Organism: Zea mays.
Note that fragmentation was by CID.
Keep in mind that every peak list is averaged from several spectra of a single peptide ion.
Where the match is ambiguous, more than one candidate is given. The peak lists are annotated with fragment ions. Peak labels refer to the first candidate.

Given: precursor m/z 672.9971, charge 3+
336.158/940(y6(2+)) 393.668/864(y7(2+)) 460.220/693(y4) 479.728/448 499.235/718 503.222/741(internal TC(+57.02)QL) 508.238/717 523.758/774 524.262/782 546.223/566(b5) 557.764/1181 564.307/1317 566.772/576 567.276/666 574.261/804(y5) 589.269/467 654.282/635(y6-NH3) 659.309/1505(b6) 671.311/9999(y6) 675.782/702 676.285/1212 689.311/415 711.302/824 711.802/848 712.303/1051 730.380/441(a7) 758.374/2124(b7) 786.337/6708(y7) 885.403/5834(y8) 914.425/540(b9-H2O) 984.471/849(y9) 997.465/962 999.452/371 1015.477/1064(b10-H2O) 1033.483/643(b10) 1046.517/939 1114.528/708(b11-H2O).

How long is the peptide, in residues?
The peptide has 19 residues.

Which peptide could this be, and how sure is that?
GVTC(+57.02)QLVSSTVVDPNNGNR
How sure: 99%

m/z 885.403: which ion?
m/z 885.403 = y8; the last 8 residues (VDPNNGNR), charge 1+.

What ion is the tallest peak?
At m/z 671.311: y6, corresponding to the last 6 residues (PNNGNR), charge 1+.

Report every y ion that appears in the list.
y4, y5, y6, y7, y8 and y9.